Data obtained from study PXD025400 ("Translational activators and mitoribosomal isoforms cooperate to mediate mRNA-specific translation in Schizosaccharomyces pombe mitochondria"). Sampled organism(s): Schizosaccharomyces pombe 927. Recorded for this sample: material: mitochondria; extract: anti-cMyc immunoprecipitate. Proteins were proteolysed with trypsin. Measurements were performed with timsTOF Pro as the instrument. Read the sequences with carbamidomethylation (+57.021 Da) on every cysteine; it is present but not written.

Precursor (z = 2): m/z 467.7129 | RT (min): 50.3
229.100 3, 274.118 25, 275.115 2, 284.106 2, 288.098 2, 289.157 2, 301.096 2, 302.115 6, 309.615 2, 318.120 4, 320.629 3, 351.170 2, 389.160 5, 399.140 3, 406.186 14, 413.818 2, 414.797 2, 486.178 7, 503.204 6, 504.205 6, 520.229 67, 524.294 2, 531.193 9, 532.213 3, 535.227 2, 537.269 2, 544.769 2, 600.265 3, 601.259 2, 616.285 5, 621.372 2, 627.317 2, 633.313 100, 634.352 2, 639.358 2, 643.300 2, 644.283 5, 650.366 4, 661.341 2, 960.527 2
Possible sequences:
* DWINACR [99%]
Molecular formula: C39H59N13O12S; Mass error: -1.5 ppm; Intensity explained: 72%; Cleavages seen: 3 of 6; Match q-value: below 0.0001; Taxon: Schizosaccharomyces pombe; Precursor neutral mass: 933.411 Da; Stretches of unproven order: D1-W2, A5-R7
Peak identities:
mz,ion
274.118,a2
284.106,b2-H2O
302.115,b2
318.120,y2-NH3
389.160,y3-NH3
406.186,y3
503.204,y4-NH3
520.229,y4
616.285,y5-NH3
633.313,y5